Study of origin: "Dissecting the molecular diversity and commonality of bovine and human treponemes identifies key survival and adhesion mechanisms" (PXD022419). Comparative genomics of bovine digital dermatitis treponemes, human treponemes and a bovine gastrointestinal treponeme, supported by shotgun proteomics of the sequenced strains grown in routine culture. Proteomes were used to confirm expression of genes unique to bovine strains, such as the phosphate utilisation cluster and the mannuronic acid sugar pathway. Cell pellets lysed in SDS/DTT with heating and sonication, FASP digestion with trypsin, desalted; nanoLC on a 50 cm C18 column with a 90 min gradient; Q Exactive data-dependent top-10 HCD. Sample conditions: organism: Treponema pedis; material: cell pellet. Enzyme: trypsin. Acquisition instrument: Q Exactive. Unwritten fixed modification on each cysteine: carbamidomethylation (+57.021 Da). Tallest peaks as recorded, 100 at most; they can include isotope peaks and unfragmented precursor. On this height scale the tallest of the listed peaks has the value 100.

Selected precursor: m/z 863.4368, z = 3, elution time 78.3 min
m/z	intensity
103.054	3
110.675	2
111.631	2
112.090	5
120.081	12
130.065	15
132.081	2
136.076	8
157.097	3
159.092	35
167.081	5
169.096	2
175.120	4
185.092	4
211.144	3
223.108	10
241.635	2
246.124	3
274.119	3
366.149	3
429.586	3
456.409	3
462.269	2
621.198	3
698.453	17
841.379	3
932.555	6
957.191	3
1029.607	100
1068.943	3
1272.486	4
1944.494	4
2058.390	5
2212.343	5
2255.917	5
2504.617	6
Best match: SYGSQEIMYNSWLPSFPLTIVR 60%
Precursor neutral mass: 2587.289 Da
Fragment annotation: 120.081 imm(F); 136.076 imm(Y); 157.097 int PS-CO; 159.092 imm(W); 167.081 int PS-H2O; 175.120 y1; 185.092 int PS; 211.144 int LP; 223.108 a2; 246.124 int SW-CO; 274.119 int SW; 698.453 y6; 932.555 y8; 1029.607 y9